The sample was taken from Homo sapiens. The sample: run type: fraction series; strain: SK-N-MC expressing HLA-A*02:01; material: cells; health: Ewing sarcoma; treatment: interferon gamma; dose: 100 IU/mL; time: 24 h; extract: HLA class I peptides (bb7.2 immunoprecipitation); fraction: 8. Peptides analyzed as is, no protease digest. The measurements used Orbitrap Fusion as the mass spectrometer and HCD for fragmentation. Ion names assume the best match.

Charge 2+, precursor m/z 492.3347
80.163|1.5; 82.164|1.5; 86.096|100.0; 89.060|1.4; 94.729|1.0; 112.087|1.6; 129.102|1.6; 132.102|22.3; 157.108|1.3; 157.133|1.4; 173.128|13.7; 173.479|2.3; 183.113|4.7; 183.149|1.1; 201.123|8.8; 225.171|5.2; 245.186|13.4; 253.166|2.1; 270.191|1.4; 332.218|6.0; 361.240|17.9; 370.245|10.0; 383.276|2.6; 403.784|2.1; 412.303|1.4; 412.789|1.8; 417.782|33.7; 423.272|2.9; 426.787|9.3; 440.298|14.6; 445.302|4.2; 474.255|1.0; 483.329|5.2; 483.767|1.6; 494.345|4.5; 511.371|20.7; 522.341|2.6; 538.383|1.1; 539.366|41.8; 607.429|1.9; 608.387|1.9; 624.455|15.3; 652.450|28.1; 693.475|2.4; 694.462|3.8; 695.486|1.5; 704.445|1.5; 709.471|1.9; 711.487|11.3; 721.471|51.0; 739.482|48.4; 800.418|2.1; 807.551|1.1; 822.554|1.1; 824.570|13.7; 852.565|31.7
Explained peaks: 86.10 = L/I immonium; 721.47 = b7-H2O; 739.48 = b7; 539.37 = b5; 417.78 = b8-H2O++; 852.57 = b8; 652.45 = b6; 132.10 = y1; 511.37 = a5; 361.24 = b7-H2O++; 624.46 = a6; 440.30 = b4; 173.13 = int. IS-CO; 824.57 = a8; 245.19 = y2; 711.49 = a7; 370.25 = b7++; 426.79 = b8++; 201.12 = int. IS; 332.22 = y3; 483.33 = p-H2O++; 183.11 = int. IS-H2O; 445.30 = y4; 423.27 = b4-NH3; 383.28 = b3; 522.34 = b5-NH3; 253.17 = b2-NH3; 112.09 = R-NH3 immonium; 270.19 = b2; 412.30 = a4
Potential peptides:
1) RLLGVISLL: high, 99%
Chemical formula: C46H86N12O11
Share of listed intensity explained: 92%
Cleavages seen: 7 of 8
Organism: Homo sapiens